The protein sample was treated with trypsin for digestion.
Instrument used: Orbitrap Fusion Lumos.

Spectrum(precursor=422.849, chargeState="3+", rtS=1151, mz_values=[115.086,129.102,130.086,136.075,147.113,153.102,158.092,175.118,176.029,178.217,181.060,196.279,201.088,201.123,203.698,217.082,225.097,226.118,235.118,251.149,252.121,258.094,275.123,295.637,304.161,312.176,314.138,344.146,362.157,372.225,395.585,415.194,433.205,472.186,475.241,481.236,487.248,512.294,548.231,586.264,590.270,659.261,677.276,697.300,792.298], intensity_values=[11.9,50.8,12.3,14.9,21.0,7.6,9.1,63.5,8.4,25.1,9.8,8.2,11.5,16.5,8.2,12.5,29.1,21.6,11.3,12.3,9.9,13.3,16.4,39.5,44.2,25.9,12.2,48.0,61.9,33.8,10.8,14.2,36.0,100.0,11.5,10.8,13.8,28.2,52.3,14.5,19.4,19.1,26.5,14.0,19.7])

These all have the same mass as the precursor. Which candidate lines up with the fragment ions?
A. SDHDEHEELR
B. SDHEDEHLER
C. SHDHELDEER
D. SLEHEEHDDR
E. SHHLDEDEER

The answer is E. Matching the b and y ions to the spectrum gives 1 for A, 2 for B, 5 for C, 2 for D and 11 for E.

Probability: 0.99
Peak identities: y_1 175.118, y_2 304.161, y_3 433.205, y_4 548.231, y_5 677.276, y_6 792.298, b_2 225.097, b_3 362.157, b_4 475.241, b_5 590.270, b_5^2+ 295.637, y_1-17 158.092, y_3-18 415.194, y_5-18 659.261, b_3-18 344.146, HL internal 251.149, HH internal 275.123